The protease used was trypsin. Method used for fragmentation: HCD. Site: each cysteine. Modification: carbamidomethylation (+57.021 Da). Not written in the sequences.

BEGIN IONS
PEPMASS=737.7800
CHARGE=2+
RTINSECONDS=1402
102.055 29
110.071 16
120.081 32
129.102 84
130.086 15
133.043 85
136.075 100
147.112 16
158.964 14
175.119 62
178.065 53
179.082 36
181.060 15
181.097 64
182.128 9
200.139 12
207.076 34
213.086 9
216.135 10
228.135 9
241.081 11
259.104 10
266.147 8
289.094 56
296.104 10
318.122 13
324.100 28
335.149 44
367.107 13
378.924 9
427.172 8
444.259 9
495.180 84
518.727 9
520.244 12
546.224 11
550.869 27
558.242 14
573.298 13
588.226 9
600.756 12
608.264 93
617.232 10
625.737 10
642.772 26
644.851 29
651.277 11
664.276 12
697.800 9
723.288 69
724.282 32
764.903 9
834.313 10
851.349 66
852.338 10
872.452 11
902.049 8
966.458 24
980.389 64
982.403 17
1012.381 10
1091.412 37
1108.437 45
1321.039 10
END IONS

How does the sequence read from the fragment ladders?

Given a precursor m/z of 737.7800 and a charge of 2+, the neutral mass equals 1473.545 Da.

Reading from the C-terminal end, the y series starts at water plus a proton (19.018):
y1 175.119: +156.101 = R
y2 335.149: +160.030 = C(+57.02)
y3 495.180: +160.031 = C(+57.02)
y4 608.264: +113.084 = L/I
y5 723.288: +115.024 = D
y6 851.349: +128.061 = Q
Last y -> MH+ (whole peptide): 623.20 = an unresolved gap

Series: b; read from: N-terminus; start: a proton (1.007):
b1 207.076: +206.069 = Y with the terminal +43.01
b2 367.107: +160.031 = C(+57.02)

b 367.107 plus y 851.349 differs from the neutral mass plus two protons by 257.10 = a gap consistent with A + W, or E + Q

That gives [Carbamyl]-YC[gap 257.10]QDLCCR; these steps do not settle the rest. Leu and Ile weigh the same, so both are written L.

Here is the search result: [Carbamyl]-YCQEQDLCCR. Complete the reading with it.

257.10 = QE (calculated 257.101)
The peptide's calculated mass is 1473.544 Da.

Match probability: 99%
Fragment ions:
y1	175.119
y2	335.149
y3	495.180
y4	608.264
y5	723.288
y6	851.349
b1	207.076
b2	367.107
y2-NH3	318.122
y9-H2O^2	625.737
a1	179.082
int(CQ)	289.094
imm E	102.055
imm C(cam)	133.043
imm Y	136.075